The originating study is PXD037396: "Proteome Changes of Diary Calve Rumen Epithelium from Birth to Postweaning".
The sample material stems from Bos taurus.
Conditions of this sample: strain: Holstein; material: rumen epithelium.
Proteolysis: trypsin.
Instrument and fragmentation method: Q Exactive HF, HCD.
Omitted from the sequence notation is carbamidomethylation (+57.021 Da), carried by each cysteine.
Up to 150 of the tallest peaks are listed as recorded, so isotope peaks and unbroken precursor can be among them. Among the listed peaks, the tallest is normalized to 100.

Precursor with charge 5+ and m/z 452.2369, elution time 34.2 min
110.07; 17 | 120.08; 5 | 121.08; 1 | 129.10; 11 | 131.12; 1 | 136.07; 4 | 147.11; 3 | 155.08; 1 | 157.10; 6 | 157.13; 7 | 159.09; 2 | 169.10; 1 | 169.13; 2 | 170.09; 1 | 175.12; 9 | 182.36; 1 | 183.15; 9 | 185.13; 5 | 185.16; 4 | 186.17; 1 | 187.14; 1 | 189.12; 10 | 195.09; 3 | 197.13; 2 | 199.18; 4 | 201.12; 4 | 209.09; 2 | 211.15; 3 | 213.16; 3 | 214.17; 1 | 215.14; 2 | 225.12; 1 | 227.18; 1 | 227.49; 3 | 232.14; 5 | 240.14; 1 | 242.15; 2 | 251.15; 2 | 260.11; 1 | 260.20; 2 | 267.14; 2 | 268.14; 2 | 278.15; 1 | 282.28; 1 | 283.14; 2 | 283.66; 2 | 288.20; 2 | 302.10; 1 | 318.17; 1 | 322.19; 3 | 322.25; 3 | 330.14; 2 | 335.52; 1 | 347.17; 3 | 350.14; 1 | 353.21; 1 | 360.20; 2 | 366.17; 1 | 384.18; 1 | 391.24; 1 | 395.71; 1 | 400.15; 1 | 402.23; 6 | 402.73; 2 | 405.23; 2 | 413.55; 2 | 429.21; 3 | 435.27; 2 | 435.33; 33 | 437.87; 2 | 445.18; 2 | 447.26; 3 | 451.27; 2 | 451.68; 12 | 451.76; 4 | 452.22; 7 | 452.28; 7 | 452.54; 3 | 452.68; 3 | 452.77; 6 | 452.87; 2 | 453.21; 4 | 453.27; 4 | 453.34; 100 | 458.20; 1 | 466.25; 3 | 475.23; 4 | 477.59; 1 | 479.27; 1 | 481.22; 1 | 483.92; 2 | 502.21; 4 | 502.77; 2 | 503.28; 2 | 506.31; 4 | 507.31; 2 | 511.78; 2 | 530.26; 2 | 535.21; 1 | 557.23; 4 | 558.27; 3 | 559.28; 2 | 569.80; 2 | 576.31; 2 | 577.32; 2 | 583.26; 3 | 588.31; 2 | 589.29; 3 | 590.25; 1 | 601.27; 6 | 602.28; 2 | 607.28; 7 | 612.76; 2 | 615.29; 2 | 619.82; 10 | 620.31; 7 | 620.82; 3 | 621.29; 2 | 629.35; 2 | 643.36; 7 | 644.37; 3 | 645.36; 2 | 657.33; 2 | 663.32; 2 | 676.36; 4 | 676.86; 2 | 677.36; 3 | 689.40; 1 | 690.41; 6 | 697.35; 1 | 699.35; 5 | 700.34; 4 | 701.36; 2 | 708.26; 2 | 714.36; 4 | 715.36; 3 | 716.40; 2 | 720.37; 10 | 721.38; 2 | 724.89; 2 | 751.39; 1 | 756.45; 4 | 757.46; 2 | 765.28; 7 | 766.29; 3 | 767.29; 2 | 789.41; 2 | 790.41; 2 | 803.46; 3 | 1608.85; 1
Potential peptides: {"NQHTLSQPLTDEHLHALFR": "99%"}
Explained intensity: 18%; Bond coverage: 12 of 18; Protein's organism: Bos taurus
Assigned peaks:
110.07,H immonium
120.08,F immonium
121.08,F immonium isotope
175.12,y1
322.19,y2
413.55,y10^3
435.27,y3
447.26,y7^2
481.22,b4
502.77,y8-18^2
506.31,y4
507.31,y4 isotope
511.78,y8^2
619.82,y10^2
620.31,y10^2 isotope
620.82,y10^2 2nd isotope
643.36,y5
644.37,y5 isotope
663.32,b6-18
676.36,y11^2
676.86,y11^2 isotope
677.36,y11^2 2nd isotope
724.89,y12^2
756.45,y6
757.46,y6 isotope